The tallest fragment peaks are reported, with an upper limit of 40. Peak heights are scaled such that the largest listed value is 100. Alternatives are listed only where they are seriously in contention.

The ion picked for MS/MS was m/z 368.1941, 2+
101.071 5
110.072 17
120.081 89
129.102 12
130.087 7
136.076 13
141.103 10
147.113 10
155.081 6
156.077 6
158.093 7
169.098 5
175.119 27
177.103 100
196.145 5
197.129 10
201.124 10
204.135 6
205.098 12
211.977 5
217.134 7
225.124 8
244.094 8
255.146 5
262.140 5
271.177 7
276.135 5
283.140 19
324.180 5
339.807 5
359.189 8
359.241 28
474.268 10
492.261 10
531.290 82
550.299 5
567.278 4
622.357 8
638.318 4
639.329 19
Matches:
1. GFGDALR (fairly high)
Modifications: none
Calculated mass: 734.3711 Da
Precursor error: +3.4 ppm
Backbone bonds with an ion: 4 of 6
Source protein: Probable 5-oxoprolinase OplA (5-oxo-L-prolinase) (Pyroglutamase) (5-OPASE) (oplA, P95223)
Measured neutral mass: 734.374 Da
Marked peaks:
120.081	imm F
158.093	y_1-NH3
175.119	y_1
177.103	a_2
205.098	b_2
244.094	int(GDA)
271.177	y_2-NH3
359.189	p-H2O++
359.241	y_3
474.268	y_4
531.290	y_5

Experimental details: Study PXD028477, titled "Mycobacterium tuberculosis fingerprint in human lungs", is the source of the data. The study's record names Homo sapiens and Mycobacterium tuberculosis H37Rv. Conditions of this sample: material: exhaled breath condensate; extract: total protein, trypsin digest. The protease here was trypsin. Spectra were acquired on Q Exactive HF-X.